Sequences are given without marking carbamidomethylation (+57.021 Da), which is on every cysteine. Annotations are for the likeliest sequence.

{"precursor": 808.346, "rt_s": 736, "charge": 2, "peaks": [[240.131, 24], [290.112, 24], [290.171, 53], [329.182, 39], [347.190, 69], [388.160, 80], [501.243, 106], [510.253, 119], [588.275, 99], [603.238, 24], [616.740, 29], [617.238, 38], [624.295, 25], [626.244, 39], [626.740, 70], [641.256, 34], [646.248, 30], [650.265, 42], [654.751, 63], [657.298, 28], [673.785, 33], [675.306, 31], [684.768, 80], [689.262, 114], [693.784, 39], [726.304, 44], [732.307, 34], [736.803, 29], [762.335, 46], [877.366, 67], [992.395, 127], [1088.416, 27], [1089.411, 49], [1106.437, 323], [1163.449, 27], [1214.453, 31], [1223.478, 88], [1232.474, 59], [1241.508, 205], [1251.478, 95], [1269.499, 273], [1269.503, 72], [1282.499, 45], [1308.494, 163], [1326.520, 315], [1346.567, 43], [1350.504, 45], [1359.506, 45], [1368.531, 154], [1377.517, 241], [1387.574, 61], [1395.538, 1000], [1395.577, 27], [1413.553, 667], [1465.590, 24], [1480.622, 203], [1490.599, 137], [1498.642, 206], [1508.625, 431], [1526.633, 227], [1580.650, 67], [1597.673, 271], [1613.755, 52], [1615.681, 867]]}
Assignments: 290.171 y3 +SLA, 347.190 y4 +G, 510.253 y5 +Y, 624.295 y6 +N, 388.160 b3 +YSH, 501.243 b4 +L, 588.275 b5 +S, 675.306 b6 +S, 762.335 b7 +S, 877.366 b8 +D, 992.395 b9 +D, 1106.437 b10 +N, 1269.503 b11 +Y, 1326.520 b12 +G, 1413.553 b13 +S, 1526.633 b14 +L, 329.182 y4-H2O, 657.298 b6-H2O, 1088.416 b10-H2O, 1089.411 b10-NH3, 1251.478 b11-H2O, 626.244 b11-H2O^2+, 626.740 b11-NH3^2+, 1308.494 b12-H2O, 654.751 b12-H2O^2+, 1395.538 b13-H2O, 1508.625 b14-H2O, 1241.508 a11, 1498.642 a14, 1615.681 parent
Best hit: YSHLSSSDDNYGSLA (prob. 99%)
Explained intensity: 69%
Cleavages seen: 12 of 14
Order not shown by the fragments: Y1-H3

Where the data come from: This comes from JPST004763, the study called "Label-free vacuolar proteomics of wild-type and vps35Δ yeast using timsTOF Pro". Origin (species): Saccharomyces cerevisiae. Sample details: strain: BY4741; material: isolated vacuoles; genotype: vps35 deletion; time: stationary phase. The enzyme used for digestion was trypsin. The mass spectrometer was timsTOF Pro.